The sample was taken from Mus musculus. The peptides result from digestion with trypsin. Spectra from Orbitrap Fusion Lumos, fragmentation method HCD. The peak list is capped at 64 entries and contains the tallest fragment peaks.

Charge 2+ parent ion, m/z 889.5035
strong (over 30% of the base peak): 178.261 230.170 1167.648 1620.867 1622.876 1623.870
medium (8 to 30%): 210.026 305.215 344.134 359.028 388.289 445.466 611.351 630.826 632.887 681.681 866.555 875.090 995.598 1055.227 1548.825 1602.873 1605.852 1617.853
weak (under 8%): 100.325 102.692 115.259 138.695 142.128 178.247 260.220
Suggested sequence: [+304.2071]-EK[+304.2071]EGDC[+57.0215]K[+304.2071] (85%)
Theoretical neutral mass: 1776.9862 Da; Matched intensity: 19%; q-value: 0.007; Taxon: Mus musculus
Fragment annotation: 305.215 (intact tag), 611.351 (y2), 866.555 (b2), 995.598 (b3), 1167.648 (b5)